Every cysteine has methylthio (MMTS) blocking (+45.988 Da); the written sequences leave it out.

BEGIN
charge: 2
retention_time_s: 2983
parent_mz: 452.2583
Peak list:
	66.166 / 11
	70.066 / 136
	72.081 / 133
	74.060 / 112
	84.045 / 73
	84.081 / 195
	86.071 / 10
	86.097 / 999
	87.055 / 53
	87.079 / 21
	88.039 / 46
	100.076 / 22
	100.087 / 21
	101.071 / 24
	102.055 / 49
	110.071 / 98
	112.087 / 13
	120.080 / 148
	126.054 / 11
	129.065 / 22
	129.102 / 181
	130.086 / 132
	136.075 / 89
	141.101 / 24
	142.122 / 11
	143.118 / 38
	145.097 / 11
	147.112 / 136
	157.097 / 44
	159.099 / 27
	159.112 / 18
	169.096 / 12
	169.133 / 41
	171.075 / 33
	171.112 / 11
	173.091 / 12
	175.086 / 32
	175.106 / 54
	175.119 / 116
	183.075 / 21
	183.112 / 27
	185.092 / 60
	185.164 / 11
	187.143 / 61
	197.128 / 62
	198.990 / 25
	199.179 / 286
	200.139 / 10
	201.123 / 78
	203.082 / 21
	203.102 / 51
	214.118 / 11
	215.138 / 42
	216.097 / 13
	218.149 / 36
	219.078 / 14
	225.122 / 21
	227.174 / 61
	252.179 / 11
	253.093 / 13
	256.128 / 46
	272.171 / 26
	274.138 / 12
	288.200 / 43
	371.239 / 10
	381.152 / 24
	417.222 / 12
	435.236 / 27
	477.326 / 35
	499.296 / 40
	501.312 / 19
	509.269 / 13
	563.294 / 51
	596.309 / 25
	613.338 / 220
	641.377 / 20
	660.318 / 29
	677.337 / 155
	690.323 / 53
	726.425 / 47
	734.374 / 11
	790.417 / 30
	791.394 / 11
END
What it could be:
#1 LLNQM[+15.9949]IR | low, 60%
#2 ILNQM[+15.9949]IR | very low, 35%
I/L variants: identical fragment masses.
Measured neutral mass: 902.502 Da
Fragment ions under the best match: 86.097 is immonium L/I | 199.179 is a2 | 613.338 is y5-64 | 677.337 is y5 | 175.119 is y1 | 84.045 is immonium Q-17 | 227.174 is b2 | 87.055 is immonium N | 563.294 is y4 | 726.425 is y6-64 | 288.200 is y2 | 499.296 is y4-64 | 790.417 is y6 | 435.236 is y3 | 101.071 is immonium Q | 112.087 is immonium R-17 | 417.222 is y3-18 | 371.239 is y3-64

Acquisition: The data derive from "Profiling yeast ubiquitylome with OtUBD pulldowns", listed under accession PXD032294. The sample is from Saccharomyces cerevisiae. Experimental condition: material: whole cell lysate, affinity pulldown eluate; medium: YPD; time: mid-exponential phase. Protease used: trypsin. Instrument = Q Exactive.